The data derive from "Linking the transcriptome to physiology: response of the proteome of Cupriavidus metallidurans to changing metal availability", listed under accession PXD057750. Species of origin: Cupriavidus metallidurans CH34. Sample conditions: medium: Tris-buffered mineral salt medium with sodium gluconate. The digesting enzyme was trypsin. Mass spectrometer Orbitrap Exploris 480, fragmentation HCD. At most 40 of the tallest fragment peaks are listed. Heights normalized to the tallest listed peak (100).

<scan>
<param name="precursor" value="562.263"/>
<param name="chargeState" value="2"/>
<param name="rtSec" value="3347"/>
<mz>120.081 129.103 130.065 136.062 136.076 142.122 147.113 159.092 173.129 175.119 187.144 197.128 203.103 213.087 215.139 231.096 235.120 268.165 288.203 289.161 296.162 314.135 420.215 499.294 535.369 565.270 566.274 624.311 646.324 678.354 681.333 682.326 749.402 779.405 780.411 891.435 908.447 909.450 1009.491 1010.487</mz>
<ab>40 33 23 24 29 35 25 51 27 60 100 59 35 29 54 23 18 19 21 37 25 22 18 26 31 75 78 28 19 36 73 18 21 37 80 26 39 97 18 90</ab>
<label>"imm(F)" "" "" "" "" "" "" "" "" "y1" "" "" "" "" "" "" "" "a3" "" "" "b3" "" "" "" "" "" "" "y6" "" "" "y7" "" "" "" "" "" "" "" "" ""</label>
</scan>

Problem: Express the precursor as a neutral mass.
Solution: Subtract 1.00728 from the m/z and multiply the result by 2: 1122.511 Da.

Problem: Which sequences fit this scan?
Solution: (pyro)-QALM(ox)GGFASSR
Posterior probability: 99%
Probably mixed in: ITETIFENR, charge 2, m/z 561.79; its peaks: b2 215.139, y2 289.161, y4 565.270, y5 678.354, y6 779.405, y7 908.447, y8 1009.491